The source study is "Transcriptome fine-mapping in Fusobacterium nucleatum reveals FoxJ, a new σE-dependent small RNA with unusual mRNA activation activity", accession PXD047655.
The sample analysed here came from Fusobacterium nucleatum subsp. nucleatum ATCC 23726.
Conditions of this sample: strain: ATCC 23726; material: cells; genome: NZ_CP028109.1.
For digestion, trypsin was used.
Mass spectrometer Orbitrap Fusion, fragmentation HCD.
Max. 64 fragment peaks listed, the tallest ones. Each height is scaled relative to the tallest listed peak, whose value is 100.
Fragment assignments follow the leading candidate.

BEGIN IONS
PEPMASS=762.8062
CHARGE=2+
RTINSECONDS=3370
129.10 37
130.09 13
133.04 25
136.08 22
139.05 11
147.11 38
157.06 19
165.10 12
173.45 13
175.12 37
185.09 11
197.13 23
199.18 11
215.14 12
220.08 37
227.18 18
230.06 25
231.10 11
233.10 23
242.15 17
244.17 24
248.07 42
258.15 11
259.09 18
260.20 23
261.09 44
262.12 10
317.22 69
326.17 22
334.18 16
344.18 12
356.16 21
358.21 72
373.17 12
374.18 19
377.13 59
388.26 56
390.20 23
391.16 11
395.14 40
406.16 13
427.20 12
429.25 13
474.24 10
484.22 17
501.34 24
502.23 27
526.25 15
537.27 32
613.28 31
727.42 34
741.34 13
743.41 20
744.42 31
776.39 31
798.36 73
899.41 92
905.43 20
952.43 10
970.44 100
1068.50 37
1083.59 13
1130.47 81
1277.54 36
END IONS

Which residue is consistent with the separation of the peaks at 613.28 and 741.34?
The gap comes to 128.06. The residue that fits is glutamine (Q), residue mass 128.06.

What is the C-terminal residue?
The residue is arginine (R).

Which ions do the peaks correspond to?
- 133.04: a1+
- 136.08: imm Y
- 175.12: y1+
- 220.08: a2+
- 230.06: b2-H2O+
- 248.07: b2+
- 377.13: b3-H2O+
- 395.14: b3+
- 526.25: y4+
- 613.28: y5+
- 741.34: y6+
- 798.36: y7+
- 899.41: y8+
- 952.43: y9-H2O+
- 970.44: y9+
- 1130.47: y10+
- 1277.54: y11+

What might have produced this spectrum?
C[+57.0215]SFC[+57.0215]ATGQSGYMR
Confidence: 0.99
Likely co-fragmented peptide: ITEIYEGTSEVQR (2+, m/z 762.88): b2+ 215.14, b3+ 344.18, y7+ 776.39, y8+ 905.43, y9+ 1068.50